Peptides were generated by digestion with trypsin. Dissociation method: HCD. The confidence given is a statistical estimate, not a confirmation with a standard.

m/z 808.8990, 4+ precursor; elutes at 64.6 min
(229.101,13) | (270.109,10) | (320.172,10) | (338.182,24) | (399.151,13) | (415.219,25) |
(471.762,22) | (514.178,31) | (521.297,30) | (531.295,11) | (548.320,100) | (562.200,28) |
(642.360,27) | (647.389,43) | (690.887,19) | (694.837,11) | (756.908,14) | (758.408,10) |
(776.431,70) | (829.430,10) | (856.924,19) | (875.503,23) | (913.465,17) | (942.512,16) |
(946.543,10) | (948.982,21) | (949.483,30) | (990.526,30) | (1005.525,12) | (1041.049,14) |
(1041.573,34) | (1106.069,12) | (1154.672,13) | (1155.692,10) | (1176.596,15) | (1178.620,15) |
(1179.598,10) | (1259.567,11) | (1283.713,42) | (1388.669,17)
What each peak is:
| m/z | ion |
|---|---|
| 548.320 | y4 |
| 647.389 | y5 |
| 776.431 | y6 |
| 875.503 | y7 |
| 990.526 | y8 |
| 1176.596 | y10 |
| 1388.669 | y12 |
| 694.837 | y12 2+ |
| 338.182 | b3 |
| 829.430 | b8 |
| 415.219 | b8 2+ |
| 942.512 | b9 |
| 471.762 | b9 2+ |
| 521.297 | b10 2+ |
| 1154.672 | b11 |
| 1283.713 | b12 |
| 642.360 | b12 2+ |
| 690.887 | b13 2+ |
| 531.295 | y4-NH3 |
| 320.172 | b3-H2O |
| 229.101 | PM internal |
| 270.109 | PDG internal |
| 399.151 | PDGE internal |
| 514.178 | PDGED internal |
| 562.200 | PMMSD internal |
Top candidate: SLHPSVHALVLEPMMSDPDGEDVEVPYIR
Confidence: 99%
PTMs: none | Calculated monoisotopic mass: 3231.5580 Da | Precursor error: +2.7 ppm | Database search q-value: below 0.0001 | Observed mass: 3231.567 Da | Order not fixed by the main ion series: S1-H3, P4-A8, M14-D17, P18-D19, G20-E21, P26-R29